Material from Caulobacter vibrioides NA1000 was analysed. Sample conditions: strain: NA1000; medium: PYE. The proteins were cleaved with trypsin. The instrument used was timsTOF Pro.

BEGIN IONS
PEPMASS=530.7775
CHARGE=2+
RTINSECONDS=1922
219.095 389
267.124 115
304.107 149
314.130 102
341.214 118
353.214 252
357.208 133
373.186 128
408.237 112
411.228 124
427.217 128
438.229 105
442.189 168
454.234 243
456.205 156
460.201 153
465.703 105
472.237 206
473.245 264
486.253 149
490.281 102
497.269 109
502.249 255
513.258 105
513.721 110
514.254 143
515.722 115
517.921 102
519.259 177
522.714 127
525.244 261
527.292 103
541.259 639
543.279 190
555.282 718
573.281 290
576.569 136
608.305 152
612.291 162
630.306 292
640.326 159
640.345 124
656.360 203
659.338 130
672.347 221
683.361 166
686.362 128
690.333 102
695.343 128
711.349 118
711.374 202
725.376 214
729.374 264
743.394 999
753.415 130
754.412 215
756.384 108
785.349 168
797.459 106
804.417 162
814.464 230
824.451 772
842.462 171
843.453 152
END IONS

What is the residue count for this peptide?
11 amino acid residues.

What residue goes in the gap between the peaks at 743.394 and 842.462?
Subtraction gives 99.068, which matches the residue mass of valine (V) (99.068).

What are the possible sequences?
{"LASVSDIGVAE": "near certain"}

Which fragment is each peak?
219.095 y2
341.214 int(IGVA)
353.214 b4-H2O
555.282 b6-H2O
573.281 b6
686.362 b7
690.333 y7
725.376 b8-H2O
743.394 b8
814.464 a9
824.451 b9-H2O
842.462 b9